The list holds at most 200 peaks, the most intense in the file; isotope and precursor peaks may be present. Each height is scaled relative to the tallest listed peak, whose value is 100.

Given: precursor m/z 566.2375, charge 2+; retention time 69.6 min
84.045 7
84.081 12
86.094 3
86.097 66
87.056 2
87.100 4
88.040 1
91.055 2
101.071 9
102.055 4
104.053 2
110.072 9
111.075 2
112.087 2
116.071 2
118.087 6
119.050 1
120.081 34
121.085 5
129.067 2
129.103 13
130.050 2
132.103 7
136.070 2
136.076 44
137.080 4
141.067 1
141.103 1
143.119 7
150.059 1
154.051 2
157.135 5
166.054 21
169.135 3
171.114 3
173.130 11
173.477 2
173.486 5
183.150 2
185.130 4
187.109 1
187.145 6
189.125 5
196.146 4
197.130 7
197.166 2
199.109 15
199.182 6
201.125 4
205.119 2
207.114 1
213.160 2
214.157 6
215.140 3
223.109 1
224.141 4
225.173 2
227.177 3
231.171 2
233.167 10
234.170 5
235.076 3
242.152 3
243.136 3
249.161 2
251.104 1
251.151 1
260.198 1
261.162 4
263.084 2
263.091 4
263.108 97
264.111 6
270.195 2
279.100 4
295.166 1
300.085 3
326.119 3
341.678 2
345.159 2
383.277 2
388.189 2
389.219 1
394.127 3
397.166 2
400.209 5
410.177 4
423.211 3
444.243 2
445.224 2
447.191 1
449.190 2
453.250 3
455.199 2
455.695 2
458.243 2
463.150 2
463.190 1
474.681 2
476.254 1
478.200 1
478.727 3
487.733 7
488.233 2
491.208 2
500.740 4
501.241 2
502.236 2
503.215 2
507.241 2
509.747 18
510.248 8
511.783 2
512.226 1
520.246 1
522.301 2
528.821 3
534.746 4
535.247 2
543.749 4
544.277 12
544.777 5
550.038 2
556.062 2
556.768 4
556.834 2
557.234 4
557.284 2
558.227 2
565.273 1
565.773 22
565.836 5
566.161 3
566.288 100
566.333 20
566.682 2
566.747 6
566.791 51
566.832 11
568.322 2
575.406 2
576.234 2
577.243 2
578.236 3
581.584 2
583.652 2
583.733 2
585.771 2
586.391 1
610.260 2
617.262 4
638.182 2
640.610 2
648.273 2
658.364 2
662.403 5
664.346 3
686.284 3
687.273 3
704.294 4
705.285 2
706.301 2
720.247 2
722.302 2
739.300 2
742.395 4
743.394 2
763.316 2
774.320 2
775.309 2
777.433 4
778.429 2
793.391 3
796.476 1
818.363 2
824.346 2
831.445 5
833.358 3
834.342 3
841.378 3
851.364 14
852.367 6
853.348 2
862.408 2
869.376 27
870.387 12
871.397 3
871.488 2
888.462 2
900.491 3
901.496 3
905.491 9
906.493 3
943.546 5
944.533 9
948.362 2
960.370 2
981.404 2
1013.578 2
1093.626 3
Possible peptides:
1. QLYDDSFPM(+15.99), 0.98
Modified residues: oxidation on M9
Elemental formula: C50H70N10O18S
Intensity explained: 38%
Bonds covered: 5 of 8
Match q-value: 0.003
Marked peaks: 166.05 y1, 263.11 y2, 410.18 y3, 242.15 b2, 520.25 b4, 722.30 b6, 869.38 b7, 102.06 y1-CH4SO, 199.11 y2-CH4SO, 224.14 b2-H2O, 388.19 b3-NH3, 502.24 b4-H2O, 503.22 b4-NH3, 617.26 b5-H2O, 704.29 b6-H2O, 705.29 b6-NH3, 851.36 b7-H2O, 101.07 a1, 214.16 a2, 841.38 a7, 557.23 prec-H2O++, 251.10 int. YD-CO, 279.10 int. YD, 394.13 int. YDD, 447.19 int. DSFP, 84.05 imm. Q-NH3, 86.10 imm. L/I, 88.04 imm. D, 104.05 imm. M, 120.08 imm. F, 136.08 imm. Y, 87.10 imm. L/I isotope, 121.09 imm. F isotope, 137.08 imm. Y isotope, 264.11 y2 isotope, 852.37 b7-H2O isotope, 870.39 b7 isotope, 871.40 b7 2nd isotope

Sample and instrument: The sample analysed here came from Homo sapiens. The sample: run type: fraction series; strain: SK-N-MC expressing HLA-A*02:01; material: cells; health: Ewing sarcoma; treatment: interferon gamma; dose: 100 IU/mL; time: 24 h; extract: HLA class I peptides (bb7.2 immunoprecipitation); fraction: 3. These peptides were analyzed without prior protease digestion. Run on Orbitrap Fusion, fragmented with HCD.